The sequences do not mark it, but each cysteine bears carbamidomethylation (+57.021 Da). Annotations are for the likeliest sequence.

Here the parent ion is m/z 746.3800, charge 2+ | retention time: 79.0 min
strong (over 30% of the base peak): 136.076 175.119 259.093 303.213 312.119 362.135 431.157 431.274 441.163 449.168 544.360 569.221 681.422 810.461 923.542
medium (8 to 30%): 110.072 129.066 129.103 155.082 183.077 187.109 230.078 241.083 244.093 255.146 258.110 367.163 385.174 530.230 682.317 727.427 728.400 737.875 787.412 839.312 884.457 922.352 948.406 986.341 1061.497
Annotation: 303.21 -> y(2) +RK; 431.27 -> y(3) +Q; 544.36 -> y(4) +L; 681.42 -> y(5) +H; 810.46 -> y(6) +E; 923.54 -> y(7) +I; 183.08 -> b(2) +[Gln->pyro-Glu]-QA; 312.12 -> b(3) +E; 441.16 -> b(4) +E; 569.22 -> b(5) +Q; 682.32 -> b(6) +I; 948.41 -> b(8) +EH; 1061.50 -> b(9) +L; 129.10 -> y(1)-18; 155.08 -> a(2); 737.88 -> p-17^2+; 241.08 -> int EE-18; 258.11 -> int EQ; 259.09 -> int EE; 110.07 -> H immonium
Interpretation: [Gln->pyro-Glu]-QAEEQIEHLQRK
Assignment confidence: 0.99
Elemental formula: C63H102N20O22 | Precursor mass error: -1.5 ppm | Explained intensity: 57% | Bond coverage: 9 of 11 | Precursor neutral mass: 1490.745 Da | Order not fixed by the main ion series: Q1-A2, R11-K12

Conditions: The sample originates from Homo sapiens. The protein sample was treated with trypsin for digestion. Fragmentation by HCD.